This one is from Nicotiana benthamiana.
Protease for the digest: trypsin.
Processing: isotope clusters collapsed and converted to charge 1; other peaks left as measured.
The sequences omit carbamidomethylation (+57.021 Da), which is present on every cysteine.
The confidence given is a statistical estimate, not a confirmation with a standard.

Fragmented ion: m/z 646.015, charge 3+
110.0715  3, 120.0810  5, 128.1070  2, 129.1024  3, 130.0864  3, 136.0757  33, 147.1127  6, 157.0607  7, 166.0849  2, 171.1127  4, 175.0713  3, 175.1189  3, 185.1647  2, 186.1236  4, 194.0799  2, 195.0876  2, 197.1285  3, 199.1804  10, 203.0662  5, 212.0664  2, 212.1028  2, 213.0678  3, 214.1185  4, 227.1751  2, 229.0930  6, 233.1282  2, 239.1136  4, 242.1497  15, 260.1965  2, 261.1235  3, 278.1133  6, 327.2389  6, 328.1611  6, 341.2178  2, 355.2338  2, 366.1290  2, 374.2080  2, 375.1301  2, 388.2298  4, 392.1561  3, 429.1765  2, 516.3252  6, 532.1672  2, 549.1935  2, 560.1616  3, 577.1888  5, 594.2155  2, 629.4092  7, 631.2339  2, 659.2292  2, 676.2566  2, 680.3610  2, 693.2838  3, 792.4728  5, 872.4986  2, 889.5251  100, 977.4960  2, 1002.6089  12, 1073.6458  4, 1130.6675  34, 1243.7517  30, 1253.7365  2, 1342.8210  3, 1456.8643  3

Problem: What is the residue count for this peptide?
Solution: Residues: 17.

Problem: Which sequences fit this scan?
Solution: SDYNNVIGALPYLKVNR 0.99

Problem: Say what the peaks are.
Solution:
136.0757: Imm-Y
171.1127: internal IG
175.0713: a(2)
175.1189: y(1)
186.1236: internal NV-CO
203.0662: b(2)
214.1185: internal NV
229.0930: internal NN
233.1282: internal PY-CO
242.1497: internal IGA
261.1235: internal PY
278.1133: internal YN
328.1611: internal NNV
341.2178: internal VIGA
355.2338: internal IGAL
366.1290: b(3)
374.2080: internal LPY
388.2298: y(3)
392.1561: internal YNN
516.3252: y(4)
577.1888: b(5)-NH3
594.2155: b(5)
629.4092: y(5)
676.2566: b(6)-NH3
693.2838: b(6)
792.4728: y(6)
872.4986: y(7)-NH3
889.5251: y(7)
1002.6089: y(8)
1073.6458: y(9)
1130.6675: y(10)
1243.7517: y(11)
1342.8210: y(12)
1456.8643: y(13)

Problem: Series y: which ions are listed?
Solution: y1, y3, y4, y5, y6, y7, y8, y9, y10, y11, y12 and y13.

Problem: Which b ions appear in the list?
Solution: b2, b3, b5 and b6.

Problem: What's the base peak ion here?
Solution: The peak at m/z 889.5251 is assigned to y(7), which represents the last 7 residues (PYLKVNR), charge 1+.